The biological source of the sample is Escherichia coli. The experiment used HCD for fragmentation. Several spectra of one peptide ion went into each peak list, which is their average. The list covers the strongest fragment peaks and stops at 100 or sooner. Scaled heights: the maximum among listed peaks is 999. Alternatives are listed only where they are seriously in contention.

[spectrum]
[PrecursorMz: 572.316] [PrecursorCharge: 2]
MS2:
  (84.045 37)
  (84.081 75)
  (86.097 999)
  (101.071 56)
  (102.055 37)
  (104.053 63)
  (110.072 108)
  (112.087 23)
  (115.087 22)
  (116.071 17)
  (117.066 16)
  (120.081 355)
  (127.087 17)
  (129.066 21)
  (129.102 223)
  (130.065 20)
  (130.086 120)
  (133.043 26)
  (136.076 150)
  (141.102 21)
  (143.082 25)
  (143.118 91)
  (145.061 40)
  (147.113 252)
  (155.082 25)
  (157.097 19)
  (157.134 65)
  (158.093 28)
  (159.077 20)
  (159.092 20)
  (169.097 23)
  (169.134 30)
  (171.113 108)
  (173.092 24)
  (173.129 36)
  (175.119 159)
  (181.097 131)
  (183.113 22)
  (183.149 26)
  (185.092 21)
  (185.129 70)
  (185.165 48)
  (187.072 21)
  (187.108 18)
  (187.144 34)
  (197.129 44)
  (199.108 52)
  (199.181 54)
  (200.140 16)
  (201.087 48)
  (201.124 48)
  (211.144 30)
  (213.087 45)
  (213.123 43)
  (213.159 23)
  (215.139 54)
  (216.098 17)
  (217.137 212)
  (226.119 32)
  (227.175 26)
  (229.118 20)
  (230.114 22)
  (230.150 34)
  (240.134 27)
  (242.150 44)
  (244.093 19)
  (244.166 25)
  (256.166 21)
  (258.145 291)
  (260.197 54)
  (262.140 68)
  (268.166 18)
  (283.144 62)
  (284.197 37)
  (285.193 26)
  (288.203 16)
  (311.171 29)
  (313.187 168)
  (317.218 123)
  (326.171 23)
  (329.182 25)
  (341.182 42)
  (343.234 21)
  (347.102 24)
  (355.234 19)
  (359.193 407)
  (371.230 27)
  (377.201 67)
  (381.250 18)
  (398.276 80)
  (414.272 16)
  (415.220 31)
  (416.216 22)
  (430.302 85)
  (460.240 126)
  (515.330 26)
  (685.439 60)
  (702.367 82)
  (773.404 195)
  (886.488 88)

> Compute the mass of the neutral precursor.
It comes to 1142.617 Da, via (m/z − 1.00728) × 2.

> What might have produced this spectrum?
1. SGLLAEITPDK: firm

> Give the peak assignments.
mz,ion
84.045,imm(E-H2O)
84.081,imm(K-NH3)
86.097,imm(L/I)
102.055,imm(E)
117.066,a2
129.102,y1-H2O
130.086,y1-NH3
145.061,b2
147.113,y1
230.150,a3
240.134,b3-H2O
258.145,b3
262.140,y2
284.197,internal GLL
341.182,y3-H2O
343.234,a4
355.234,internal GLLA
359.193,y3
371.230,b4
415.220,internal AEIT
460.240,y4
702.367,y6
773.404,y7
886.488,y8